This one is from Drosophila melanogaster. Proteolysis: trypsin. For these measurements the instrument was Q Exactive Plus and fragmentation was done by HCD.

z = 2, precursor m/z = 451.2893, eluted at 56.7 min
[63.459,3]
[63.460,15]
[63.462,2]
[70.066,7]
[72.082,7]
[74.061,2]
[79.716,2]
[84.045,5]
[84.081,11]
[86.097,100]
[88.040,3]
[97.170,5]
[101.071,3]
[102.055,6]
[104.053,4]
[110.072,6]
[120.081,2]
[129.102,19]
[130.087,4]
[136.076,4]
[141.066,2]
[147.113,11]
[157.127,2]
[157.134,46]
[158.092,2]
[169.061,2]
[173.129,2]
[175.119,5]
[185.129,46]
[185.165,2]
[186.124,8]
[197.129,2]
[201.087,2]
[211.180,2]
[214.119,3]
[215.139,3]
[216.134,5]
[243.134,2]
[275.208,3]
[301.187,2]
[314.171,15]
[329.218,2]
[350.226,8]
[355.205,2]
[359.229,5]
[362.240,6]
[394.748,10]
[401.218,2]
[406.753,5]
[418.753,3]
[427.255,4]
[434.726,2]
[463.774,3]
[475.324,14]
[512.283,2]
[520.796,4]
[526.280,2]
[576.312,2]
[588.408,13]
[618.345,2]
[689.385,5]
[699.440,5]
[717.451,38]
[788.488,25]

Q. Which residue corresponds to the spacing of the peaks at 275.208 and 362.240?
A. The interval measures 87.032 and matches serine (S), residue mass 87.032.

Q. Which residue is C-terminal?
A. Lysine, symbol K.

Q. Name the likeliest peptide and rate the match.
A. LAEILSKK - confident

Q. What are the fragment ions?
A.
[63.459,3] unassigned
[63.460,15] unassigned
[63.462,2] unassigned
[70.066,7] unassigned
[72.082,7] unassigned
[74.061,2] unassigned
[79.716,2] unassigned
[84.045,5] Imm-E-18
[84.081,11] Imm-K-17
[86.097,100] Imm-L/I
[88.040,3] unassigned
[97.170,5] unassigned
[101.071,3] unassigned
[102.055,6] Imm-E
[104.053,4] unassigned
[110.072,6] unassigned
[120.081,2] unassigned
[129.102,19] y1-18
[130.087,4] y1-17
[136.076,4] unassigned
[141.066,2] unassigned
[147.113,11] y1
[157.127,2] unassigned
[157.134,46] a2
[158.092,2] unassigned
[169.061,2] unassigned
[173.129,2] unassigned
[175.119,5] unassigned
[185.129,46] b2
[185.165,2] unassigned
[186.124,8] unassigned
[197.129,2] unassigned
[201.087,2] internal AE
[211.180,2] unassigned
[214.119,3] unassigned
[215.139,3] internal EI-28
[216.134,5] internal SK
[243.134,2] internal EI
[275.208,3] y2
[301.187,2] unassigned
[314.171,15] b3
[329.218,2] internal LSK
[350.226,8] y6-18^2+
[355.205,2] unassigned
[359.229,5] y6^2+
[362.240,6] y3
[394.748,10] y7^2+
[401.218,2] unassigned
[406.753,5] unassigned
[418.753,3] unassigned
[427.255,4] b4
[434.726,2] unassigned
[463.774,3] unassigned
[475.324,14] y4
[512.283,2] unassigned
[520.796,4] unassigned
[526.280,2] unassigned
[576.312,2] unassigned
[588.408,13] y5
[618.345,2] unassigned
[689.385,5] unassigned
[699.440,5] y6-18
[717.451,38] y6
[788.488,25] y7

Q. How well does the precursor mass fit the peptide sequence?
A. By calculation the m/z is 451.2895, which means an error of -0.4 ppm.

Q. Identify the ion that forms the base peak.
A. The signal at m/z 86.097 corresponds to Imm-L/I, namely the immonium ion of leucine or isoleucine.